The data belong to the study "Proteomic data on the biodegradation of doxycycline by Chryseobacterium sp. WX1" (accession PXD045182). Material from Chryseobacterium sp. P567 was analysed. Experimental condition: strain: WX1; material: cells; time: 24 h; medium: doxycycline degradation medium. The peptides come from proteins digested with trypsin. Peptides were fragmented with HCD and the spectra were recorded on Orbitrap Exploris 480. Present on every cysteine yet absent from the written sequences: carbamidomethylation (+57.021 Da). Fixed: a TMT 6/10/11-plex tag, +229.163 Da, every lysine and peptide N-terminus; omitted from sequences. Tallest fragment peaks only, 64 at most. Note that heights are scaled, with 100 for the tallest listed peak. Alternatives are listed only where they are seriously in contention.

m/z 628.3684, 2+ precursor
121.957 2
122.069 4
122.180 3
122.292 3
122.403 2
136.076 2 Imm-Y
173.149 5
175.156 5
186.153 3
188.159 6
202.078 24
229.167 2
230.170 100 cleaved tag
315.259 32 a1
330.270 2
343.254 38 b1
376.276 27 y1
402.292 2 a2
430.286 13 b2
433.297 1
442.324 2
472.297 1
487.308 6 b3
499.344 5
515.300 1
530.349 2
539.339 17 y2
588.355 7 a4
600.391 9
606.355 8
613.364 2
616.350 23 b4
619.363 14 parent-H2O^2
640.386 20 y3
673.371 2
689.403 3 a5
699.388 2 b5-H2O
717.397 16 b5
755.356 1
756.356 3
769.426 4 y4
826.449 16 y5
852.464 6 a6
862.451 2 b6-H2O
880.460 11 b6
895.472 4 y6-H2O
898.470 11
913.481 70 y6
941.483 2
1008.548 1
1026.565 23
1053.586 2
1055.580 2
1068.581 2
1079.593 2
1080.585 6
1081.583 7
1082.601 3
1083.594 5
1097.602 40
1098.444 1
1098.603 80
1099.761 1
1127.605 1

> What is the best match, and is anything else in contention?
ISGETYK
Est. probability: 0.99

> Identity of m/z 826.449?
That's y5 at m/z 826.449, in other words the last 5 residues (GETYK), charge 1+.

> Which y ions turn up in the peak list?
y1, y2, y3, y4, y5 and y6.

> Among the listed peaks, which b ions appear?
b1, b2, b3, b4, b5 and b6.